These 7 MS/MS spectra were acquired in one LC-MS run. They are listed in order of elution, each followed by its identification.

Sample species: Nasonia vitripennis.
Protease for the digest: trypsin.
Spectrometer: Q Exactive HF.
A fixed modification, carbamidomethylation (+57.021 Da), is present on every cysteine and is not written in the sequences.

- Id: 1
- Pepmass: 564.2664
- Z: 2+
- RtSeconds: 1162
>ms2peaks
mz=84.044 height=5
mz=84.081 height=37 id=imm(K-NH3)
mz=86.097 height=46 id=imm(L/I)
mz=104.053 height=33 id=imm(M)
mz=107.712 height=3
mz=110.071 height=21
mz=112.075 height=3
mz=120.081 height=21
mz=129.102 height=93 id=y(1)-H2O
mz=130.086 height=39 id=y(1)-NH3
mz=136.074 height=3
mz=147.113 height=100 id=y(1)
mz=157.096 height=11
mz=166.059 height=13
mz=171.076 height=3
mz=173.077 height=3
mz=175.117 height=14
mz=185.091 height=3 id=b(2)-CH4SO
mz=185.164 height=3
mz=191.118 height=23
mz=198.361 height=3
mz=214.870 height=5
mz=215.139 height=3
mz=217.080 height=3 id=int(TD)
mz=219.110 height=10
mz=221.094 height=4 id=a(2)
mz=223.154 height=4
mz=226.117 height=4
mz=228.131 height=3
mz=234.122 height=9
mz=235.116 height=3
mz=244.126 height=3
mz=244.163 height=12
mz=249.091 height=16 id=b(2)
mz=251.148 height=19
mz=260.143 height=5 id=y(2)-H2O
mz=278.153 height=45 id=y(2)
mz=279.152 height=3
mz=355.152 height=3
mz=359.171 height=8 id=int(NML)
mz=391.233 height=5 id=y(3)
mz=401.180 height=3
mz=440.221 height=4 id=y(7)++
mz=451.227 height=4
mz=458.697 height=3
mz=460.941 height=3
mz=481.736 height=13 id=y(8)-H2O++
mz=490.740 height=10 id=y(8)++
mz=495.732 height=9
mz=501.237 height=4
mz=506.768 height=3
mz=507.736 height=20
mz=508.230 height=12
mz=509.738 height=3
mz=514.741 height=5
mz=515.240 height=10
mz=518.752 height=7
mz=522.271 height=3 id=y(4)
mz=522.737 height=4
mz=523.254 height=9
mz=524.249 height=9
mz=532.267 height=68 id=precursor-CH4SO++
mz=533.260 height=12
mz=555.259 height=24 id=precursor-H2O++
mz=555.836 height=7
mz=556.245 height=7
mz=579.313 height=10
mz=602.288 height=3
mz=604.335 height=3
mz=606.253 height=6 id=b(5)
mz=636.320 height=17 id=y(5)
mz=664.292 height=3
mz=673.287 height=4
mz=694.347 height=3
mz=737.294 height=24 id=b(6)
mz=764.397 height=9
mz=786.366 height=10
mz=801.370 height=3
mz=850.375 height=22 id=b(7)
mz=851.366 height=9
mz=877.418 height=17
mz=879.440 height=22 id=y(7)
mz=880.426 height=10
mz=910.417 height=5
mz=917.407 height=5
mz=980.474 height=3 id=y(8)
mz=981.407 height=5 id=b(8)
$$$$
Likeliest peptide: M[Oxidation]TDKNMLMK
P(correct): 0.99
Mass error: -0.2 ppm
Protein: Uncharacterized protein (A0A7M7TCF4)
Species: Nasonia vitripennis
Measured neutral mass: 1126.518 Da

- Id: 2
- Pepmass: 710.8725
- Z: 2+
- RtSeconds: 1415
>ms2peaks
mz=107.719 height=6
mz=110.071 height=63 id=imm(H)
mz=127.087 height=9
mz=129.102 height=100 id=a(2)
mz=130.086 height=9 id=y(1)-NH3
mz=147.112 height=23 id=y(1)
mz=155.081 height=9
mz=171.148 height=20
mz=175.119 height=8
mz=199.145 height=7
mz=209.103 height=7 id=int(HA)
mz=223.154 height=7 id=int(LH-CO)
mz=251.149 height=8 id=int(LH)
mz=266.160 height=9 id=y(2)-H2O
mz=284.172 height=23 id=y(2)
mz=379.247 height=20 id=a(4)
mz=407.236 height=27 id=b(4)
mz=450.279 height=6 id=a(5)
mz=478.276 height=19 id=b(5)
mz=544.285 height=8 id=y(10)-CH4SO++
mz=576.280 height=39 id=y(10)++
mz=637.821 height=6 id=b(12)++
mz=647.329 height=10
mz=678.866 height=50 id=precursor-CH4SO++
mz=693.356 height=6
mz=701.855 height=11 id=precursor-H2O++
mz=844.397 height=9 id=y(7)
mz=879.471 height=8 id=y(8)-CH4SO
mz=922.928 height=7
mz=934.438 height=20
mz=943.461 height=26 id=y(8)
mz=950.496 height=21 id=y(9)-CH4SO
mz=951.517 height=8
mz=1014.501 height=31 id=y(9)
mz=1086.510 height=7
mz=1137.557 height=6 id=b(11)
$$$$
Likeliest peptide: GVLHAVEQM[Oxidation]GVHK
P(correct): 0.99
Mass error: +0.8 ppm
Protein: Uncharacterized protein (A0A7M7H3I1)
Species: Nasonia vitripennis
Measured neutral mass: 1419.730 Da

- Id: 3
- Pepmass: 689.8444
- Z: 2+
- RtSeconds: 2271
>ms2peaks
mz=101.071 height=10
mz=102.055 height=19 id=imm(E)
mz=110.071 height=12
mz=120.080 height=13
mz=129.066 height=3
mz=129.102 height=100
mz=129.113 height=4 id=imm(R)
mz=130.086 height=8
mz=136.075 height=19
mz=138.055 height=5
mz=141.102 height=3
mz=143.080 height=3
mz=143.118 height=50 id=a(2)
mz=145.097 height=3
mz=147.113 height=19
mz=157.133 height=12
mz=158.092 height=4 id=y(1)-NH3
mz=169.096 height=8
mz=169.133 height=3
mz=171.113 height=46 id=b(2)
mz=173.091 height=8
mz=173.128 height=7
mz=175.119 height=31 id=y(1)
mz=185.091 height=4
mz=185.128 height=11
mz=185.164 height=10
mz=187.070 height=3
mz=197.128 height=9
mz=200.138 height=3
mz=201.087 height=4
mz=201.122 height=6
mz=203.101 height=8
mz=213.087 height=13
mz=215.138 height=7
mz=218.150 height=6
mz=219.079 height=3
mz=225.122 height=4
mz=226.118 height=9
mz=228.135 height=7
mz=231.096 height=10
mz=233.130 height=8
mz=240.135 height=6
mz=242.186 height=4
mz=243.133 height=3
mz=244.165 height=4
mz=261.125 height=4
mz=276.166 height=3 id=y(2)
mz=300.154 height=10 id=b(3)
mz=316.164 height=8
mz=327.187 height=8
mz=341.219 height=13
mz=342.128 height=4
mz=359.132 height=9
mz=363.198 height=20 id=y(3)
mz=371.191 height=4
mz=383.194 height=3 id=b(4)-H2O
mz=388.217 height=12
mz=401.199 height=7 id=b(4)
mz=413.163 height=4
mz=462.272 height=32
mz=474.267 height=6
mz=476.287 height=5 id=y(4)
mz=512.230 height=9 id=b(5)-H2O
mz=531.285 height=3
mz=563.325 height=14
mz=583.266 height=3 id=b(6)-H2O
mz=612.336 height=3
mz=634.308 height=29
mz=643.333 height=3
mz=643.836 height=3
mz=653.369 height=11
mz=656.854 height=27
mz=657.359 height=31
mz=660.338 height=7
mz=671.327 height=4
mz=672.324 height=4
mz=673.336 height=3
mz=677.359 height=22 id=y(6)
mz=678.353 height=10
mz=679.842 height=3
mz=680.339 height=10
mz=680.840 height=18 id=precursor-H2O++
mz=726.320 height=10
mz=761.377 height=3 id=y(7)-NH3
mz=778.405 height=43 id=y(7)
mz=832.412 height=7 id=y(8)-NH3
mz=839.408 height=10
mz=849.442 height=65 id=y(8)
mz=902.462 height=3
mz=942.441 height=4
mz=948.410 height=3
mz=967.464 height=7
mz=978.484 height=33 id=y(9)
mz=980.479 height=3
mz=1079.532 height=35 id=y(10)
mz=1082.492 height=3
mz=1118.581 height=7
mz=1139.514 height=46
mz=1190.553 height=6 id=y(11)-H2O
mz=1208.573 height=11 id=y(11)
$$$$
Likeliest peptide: GLETEATNSISTR
P(correct): 0.99
Mass error: +0.5 ppm
Measured neutral mass: 1377.674 Da

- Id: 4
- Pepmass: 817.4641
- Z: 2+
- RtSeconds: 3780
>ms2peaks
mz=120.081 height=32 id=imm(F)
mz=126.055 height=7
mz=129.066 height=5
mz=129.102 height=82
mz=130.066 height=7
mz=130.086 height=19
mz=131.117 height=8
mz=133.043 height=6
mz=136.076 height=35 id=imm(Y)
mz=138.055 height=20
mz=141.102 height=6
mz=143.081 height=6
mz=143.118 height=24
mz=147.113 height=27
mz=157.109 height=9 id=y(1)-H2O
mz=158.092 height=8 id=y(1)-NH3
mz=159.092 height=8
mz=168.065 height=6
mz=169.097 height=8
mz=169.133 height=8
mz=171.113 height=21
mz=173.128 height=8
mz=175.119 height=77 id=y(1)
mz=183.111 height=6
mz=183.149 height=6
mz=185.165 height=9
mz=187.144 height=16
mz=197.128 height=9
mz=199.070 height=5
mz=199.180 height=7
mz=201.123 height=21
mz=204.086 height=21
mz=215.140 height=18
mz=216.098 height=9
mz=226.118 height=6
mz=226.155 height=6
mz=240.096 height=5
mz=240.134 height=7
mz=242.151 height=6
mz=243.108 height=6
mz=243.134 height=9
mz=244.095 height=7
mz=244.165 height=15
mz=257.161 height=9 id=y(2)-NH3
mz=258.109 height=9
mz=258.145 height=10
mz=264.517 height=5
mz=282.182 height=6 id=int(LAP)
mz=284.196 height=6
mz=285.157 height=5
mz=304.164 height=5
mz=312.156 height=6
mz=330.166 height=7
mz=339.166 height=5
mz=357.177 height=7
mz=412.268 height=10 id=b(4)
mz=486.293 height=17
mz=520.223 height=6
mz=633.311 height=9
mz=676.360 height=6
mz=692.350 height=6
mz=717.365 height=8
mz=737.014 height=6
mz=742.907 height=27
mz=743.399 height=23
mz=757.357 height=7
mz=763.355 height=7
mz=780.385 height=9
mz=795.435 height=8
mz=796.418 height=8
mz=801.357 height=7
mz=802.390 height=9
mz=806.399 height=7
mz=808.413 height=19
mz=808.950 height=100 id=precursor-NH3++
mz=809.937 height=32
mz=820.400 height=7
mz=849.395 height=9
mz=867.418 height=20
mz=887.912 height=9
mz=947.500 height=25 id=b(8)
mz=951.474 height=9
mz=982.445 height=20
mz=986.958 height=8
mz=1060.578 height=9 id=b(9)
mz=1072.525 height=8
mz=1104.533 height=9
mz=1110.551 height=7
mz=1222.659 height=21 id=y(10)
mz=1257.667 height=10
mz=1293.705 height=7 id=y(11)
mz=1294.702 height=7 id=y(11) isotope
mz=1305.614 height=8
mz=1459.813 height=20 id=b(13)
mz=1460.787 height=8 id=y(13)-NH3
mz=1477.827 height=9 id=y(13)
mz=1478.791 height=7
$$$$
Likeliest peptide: RALAPYFQLTQAVR
P(correct): 0.90
Mass error: +2.2 ppm
Protein: PCI domain-containing protein (100114055, A0A7M7G7B9)
Species: Nasonia vitripennis
Measured neutral mass: 1632.914 Da
Likely co-fragmented peptide: GLLENM[Oxidation]YVCNQKDSFLNCAR (3+, m/z 816.71): 171.113 -> b(2), 284.196 -> b(3), 633.311 -> y(5), 780.385 -> y(6), 867.418 -> y(7), 982.445 -> y(8)

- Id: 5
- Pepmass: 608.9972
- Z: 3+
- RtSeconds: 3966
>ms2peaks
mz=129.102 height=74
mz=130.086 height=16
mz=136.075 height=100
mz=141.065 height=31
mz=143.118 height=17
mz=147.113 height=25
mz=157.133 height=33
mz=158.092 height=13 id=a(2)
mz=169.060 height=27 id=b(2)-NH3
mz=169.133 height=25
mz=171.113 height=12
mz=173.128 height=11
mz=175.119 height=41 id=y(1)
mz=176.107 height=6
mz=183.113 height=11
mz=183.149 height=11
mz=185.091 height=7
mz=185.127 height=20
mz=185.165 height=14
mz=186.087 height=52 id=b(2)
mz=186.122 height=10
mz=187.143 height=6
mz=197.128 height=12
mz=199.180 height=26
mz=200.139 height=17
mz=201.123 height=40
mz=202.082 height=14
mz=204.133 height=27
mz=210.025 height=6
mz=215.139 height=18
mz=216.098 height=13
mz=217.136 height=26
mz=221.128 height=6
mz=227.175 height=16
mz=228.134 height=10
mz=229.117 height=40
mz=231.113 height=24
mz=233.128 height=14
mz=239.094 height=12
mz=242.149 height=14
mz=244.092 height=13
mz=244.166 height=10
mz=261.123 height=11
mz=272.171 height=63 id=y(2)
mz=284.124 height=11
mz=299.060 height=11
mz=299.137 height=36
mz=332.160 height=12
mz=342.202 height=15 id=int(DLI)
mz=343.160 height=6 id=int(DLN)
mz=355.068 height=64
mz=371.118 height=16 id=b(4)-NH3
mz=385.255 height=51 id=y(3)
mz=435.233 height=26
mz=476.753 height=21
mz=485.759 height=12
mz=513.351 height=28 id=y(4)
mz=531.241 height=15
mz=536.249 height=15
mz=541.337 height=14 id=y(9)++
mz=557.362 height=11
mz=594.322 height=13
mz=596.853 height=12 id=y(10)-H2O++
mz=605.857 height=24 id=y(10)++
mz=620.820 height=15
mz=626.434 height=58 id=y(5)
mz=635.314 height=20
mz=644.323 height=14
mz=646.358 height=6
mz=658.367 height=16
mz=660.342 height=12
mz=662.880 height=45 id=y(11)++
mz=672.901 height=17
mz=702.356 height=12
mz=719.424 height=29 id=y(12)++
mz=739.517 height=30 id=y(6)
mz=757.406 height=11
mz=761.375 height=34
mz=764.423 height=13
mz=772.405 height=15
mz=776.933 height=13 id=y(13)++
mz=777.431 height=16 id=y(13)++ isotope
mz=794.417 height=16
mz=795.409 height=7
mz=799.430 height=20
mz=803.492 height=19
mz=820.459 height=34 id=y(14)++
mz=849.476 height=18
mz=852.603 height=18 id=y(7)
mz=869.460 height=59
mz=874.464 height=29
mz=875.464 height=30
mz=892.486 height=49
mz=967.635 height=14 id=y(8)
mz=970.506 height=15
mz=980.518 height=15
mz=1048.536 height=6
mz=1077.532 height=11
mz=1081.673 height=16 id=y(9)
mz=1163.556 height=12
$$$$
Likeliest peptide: ANSDLNENDLILKIPR
P(correct): 0.99
Mass error: -2.4 ppm
Protein: protein-histidine N-methyltransferase (A0A7M7IUH5)
Species: Nasonia vitripennis
Measured neutral mass: 1823.970 Da
Likely co-fragmented peptide: FTTPNWSPIR (2+, m/z 609.82): 658.367 -> y(5), 772.405 -> y(6), 869.460 -> y(7), 970.506 -> y(8)

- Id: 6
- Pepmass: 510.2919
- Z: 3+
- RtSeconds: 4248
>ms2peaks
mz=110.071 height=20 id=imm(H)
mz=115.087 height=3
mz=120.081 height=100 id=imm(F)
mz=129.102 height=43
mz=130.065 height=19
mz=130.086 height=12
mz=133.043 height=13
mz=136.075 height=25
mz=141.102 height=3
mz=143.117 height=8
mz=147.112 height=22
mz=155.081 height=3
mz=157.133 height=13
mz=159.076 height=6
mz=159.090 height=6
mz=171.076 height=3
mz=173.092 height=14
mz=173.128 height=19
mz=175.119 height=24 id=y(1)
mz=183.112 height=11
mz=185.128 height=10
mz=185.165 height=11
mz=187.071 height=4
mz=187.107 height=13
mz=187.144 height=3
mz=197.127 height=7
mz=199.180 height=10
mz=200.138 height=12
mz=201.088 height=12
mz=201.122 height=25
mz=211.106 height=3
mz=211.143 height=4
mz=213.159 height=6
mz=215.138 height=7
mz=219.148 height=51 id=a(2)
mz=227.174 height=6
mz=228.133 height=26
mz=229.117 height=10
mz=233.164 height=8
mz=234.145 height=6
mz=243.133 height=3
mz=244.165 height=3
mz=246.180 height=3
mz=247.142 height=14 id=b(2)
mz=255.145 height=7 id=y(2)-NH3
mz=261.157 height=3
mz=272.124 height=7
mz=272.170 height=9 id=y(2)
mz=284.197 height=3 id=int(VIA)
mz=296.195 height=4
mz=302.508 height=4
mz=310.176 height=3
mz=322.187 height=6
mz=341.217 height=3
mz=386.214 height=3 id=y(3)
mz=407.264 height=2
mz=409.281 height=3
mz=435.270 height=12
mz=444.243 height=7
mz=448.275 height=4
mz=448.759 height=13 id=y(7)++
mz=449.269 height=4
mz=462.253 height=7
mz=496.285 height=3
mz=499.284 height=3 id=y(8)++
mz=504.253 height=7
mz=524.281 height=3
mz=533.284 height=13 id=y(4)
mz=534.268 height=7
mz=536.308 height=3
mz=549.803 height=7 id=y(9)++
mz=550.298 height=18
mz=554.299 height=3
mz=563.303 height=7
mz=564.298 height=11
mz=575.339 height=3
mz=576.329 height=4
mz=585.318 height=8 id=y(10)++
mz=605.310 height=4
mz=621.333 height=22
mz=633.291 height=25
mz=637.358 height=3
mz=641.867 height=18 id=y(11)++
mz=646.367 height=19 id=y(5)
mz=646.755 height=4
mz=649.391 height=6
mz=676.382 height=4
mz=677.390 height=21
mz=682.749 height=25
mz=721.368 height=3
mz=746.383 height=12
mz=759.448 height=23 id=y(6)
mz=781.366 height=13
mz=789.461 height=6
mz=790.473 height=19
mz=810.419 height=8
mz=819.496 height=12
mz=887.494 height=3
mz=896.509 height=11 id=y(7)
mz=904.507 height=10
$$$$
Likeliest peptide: FVIATTHLLFNPR
P(correct): 0.99
Mass error: -1.5 ppm
Protein: Endonuclease/exonuclease/phosphatase domain-containing protein (103316704, A0A7M7H7C7)
Species: Nasonia vitripennis
Measured neutral mass: 1527.854 Da

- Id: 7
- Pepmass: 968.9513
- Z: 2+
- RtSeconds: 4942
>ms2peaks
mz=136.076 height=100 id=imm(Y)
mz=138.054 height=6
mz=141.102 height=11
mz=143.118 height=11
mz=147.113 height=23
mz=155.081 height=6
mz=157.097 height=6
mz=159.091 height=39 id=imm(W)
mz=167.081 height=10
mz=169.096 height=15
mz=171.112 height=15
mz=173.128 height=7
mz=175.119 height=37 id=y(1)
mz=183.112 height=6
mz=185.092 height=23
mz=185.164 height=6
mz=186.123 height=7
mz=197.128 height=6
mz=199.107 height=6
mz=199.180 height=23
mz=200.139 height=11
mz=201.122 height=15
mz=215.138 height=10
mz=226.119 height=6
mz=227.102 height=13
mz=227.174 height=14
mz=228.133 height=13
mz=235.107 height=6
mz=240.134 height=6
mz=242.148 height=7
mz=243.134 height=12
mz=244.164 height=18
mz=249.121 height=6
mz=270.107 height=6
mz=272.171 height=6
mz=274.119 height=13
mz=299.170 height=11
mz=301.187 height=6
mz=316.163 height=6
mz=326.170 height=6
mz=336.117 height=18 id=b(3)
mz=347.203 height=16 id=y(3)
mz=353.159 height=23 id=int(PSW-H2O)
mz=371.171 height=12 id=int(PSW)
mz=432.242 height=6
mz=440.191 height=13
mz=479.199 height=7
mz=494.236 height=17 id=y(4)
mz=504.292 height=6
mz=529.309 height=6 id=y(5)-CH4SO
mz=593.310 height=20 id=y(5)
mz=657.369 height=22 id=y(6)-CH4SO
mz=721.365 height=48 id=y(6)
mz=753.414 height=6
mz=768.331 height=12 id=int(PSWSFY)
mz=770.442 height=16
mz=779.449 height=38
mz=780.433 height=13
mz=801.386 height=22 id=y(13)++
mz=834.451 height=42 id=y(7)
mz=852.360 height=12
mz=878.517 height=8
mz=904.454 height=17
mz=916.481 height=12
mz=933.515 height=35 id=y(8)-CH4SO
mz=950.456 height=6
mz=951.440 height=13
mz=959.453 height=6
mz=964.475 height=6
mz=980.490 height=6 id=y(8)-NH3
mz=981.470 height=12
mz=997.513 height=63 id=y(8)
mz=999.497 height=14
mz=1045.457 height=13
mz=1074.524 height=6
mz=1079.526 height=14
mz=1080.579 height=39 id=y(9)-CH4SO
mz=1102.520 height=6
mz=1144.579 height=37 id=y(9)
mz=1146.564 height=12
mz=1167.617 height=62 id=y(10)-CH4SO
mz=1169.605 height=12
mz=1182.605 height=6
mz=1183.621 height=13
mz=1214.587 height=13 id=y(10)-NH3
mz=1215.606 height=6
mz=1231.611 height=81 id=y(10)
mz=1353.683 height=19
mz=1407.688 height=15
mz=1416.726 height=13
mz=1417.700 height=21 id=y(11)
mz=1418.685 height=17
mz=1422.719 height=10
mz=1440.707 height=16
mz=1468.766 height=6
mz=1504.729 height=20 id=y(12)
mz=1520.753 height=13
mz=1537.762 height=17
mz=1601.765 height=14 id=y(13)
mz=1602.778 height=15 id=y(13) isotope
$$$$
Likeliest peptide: GDYPSWSFYIQVM[Oxidation]TAR
P(correct): 0.99
Mass error: +2.8 ppm
Protein: Catalase (A0A7M7QCG1)
Species: Nasonia vitripennis
Measured neutral mass: 1935.888 Da